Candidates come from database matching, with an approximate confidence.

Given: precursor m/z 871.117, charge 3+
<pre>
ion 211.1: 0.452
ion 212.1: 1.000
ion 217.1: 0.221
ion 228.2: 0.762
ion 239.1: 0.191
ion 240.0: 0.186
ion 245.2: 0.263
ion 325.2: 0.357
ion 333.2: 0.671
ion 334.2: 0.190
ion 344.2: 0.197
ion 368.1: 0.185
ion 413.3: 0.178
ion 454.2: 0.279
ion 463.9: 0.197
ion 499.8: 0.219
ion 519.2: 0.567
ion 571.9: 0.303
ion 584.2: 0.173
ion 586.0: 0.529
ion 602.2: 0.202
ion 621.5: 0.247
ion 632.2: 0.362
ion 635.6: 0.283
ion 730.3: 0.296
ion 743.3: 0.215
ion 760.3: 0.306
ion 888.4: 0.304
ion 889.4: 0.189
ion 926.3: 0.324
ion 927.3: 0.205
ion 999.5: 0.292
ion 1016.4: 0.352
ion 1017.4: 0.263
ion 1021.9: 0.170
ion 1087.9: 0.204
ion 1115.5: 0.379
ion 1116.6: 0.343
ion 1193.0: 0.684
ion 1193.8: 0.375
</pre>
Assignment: LNPNIEFSHTPFVVQQQLGEWK, 0.90
Modified residues: none | Monoisotopic mass: 2610.3231 Da | Matched intensity: 50% | Backbone bonds with an ion: 10 of 21 | Taxon: Bacillus subtilis | Measured neutral mass: 2610.329 Da
Fragment assignments:
m/z 228.2: b(2)
m/z 325.2: b(3)
m/z 333.2: y(2)
m/z 519.2: y(4)
m/z 632.2: y(5)
m/z 730.3: y(12)(2+)
m/z 743.3: y(6)-NH3
m/z 760.3: y(6)
m/z 888.4: y(7)
m/z 889.4: y(7)+i
m/z 926.3: b(16)(2+)
m/z 999.5: y(8)-NH3
m/z 1016.4: y(8)
m/z 1017.4: y(8)+i
m/z 1021.9: y(17)-NH3(2+) or y(17)-H2O(2+)
m/z 1115.5: y(9)
m/z 1193.0: y(20)(2+)

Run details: Organism: Bacillus subtilis subsp. subtilis NCIB 3610 = ATCC 6051 = DSM 10. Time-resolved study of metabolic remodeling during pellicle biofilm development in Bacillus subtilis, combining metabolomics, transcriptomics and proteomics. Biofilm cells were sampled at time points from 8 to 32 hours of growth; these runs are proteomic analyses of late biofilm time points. The sample: strain: NCIB 3610; material: pellicle biofilm cells; time: 32 h. For digestion, trypsin was used. Frag. method: HCD. Expect fragment mass errors of up to 0.5 m/z.